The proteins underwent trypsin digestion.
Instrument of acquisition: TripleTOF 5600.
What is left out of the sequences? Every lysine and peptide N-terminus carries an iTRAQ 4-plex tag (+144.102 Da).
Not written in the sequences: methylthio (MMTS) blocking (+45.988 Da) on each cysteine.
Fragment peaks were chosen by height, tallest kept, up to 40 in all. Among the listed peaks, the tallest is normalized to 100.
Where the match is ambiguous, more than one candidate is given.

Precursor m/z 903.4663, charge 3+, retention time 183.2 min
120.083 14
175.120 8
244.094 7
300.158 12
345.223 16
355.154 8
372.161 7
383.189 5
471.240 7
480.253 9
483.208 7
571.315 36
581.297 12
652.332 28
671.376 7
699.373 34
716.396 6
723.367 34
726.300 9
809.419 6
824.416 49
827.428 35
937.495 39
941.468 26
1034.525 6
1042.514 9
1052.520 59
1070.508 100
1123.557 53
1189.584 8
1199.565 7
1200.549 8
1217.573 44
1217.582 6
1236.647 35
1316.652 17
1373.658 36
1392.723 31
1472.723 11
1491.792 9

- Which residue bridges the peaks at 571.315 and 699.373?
  Delta = 128.058; match: glutamine (Q) (residue mass 128.059).

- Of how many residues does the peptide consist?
  Its length is 24 residues.

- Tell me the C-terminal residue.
  Arginine, i.e. R.

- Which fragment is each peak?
  1070.508 b8
1052.520 y10
1123.557 y11
824.416 y8
937.495 y9
1373.658 b11
571.315 b4
827.428 b6
1236.647 y12
699.373 b5
723.367 y7
1392.723 y14
652.332 y6
941.468 b7
1316.652 b10
345.223 b2
120.083 imm. F
300.158 y3-NH3
581.297 y5
1472.723 b12
480.253 y4
1491.792 y15
726.300 int(PEQQNE)
1042.514 a8
175.120 y1
1200.549 b9-NH3
1189.584 a9
1199.565 b9-H2O
671.376 a5
1034.525 y10-H2O
809.419 b6-H2O
1217.582 b9

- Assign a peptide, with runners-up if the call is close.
  LSPEQQNEFVGVLADLTAATYAAR (confidence 0.99)

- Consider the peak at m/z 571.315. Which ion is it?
  m/z 571.315 corresponds to b4, i.e. the first 4 residues (LSPE), charge 1+.

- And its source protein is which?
  Hopanoid biosynthesis protein HpnM (DN052_15240, A0A2W1KL00), residues 100 to 123.

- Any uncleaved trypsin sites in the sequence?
  No missed cleavages.